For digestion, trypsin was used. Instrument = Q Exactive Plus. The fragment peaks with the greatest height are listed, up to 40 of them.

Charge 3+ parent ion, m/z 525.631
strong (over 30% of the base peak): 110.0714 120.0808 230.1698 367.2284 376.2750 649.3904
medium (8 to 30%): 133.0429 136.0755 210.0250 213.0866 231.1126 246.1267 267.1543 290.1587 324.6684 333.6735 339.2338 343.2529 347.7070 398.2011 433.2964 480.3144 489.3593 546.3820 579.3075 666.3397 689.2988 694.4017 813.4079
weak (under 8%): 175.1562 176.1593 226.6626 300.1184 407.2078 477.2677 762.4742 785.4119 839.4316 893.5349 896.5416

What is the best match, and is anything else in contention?
(tmt)-HPN(deam)SFIC(cam)LK(tmt) [98%]

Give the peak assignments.
immonium H: 110.0714
immonium F: 120.0808
immonium C(cam): 133.0429
PN(deam) internal: 213.0866
whole tag: 230.1698
b3 2+: 290.1587
PN(deam)S internal: 300.1184
b4-H2O 2+: 324.6684
b4 2+: 333.6735
a1: 339.2338
b1: 367.2284
y1: 376.2750
b5-H2O 2+: 398.2011
b5 2+: 407.2078
y2: 489.3593
b3: 579.3075
y3: 649.3904
b4: 666.3397
y4: 762.4742
a5: 785.4119
b5: 813.4079

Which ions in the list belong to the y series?
y1, y2, y3 and y4.

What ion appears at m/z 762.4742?
m/z: 762.4742 | Ion: y4 | Description: the last 4 residues (ICLK), charge 1+